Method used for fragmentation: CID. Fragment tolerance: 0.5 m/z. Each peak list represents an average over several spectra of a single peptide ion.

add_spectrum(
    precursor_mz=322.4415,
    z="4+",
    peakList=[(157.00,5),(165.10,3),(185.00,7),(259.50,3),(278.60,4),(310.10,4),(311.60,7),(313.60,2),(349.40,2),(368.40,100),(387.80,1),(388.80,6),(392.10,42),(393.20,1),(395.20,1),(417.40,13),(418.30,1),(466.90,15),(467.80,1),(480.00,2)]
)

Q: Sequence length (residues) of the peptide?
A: Peptide length = 13 residues.

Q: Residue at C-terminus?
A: R, arginine.

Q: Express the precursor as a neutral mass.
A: M = (m/z − 1.00728) × 4 = 1285.737 Da.

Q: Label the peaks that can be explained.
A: 165.10: y3^2, 185.00: b2, 278.60: y8^3, 368.40: y11^3, 388.80: y7^2, 392.10: y12^3, 417.40: y8^2, 466.90: y9^2, 480.00: b10^2

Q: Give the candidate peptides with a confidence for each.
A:
1. LAGLVGPGRHPGR	very high, 99%

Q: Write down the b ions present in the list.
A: b2 and b10.

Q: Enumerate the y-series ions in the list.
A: y3, y7, y8, y9, y11 and y12.

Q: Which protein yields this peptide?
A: Protein YeeZ (yeeZ, P0AD12), residues 159 to 171.